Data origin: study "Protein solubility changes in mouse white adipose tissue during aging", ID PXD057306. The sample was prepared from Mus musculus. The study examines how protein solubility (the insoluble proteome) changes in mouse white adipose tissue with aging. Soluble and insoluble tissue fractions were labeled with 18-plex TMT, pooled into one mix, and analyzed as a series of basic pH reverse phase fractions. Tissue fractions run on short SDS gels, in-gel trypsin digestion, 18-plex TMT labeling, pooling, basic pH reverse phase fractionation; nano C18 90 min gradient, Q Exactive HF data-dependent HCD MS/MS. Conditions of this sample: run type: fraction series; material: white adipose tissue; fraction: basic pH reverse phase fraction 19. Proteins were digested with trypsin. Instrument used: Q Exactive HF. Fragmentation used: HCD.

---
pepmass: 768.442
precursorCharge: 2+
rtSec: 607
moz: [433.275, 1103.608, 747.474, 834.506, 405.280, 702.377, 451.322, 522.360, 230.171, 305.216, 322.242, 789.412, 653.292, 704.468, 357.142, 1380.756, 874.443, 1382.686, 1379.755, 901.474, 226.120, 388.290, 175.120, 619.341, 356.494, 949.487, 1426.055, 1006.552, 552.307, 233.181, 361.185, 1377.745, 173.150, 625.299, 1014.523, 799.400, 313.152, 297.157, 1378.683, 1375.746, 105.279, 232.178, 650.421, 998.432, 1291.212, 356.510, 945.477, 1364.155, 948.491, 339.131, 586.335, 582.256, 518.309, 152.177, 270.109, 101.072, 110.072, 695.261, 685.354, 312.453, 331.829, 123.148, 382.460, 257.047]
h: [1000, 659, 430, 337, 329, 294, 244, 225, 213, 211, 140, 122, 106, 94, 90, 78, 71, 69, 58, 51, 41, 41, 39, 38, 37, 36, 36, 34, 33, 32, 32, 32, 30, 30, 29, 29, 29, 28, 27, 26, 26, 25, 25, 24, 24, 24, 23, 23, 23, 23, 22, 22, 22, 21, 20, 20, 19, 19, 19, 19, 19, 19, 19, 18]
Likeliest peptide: [TMTpro]-QPGDSPQAK[TMTpro]
How sure: 0.99
Mods: a TMTpro tag on the N-terminus and a TMTpro tag on K9 | Chemical formula: C54[13C]14H112N14[15N]4O21 | Monoisotopic mass: 1534.8601 Da | Intensity explained: 71% | Backbone bonds with an ion: 7 of 8 | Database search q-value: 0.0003 | Protein: Epidermal growth factor receptor kinase substrate 8-like protein 2 (Eps8l2, Q99K30) | Residues: 213-221 | Organism: Mus musculus | Neutral mass: 1534.869 Da
Fragment ions: imm Q 101.07 | int. PQ 226.12 | int. PGD 270.11 | int. PQA 297.16 | tag ion 305.22 | int. SPQ 313.15 | int. PGDS 357.14 | a1 405.28 | b1 433.28 | y1 451.32 | y2 522.36 | y8++ 552.31 | int. PGDSPQ 582.26 | y3 650.42 | b4-NH3 685.35 | b4 702.38 | y4 747.47 | b5 789.41 | y5 834.51 | y7 1006.55 | b7 1014.52 | y8 1103.61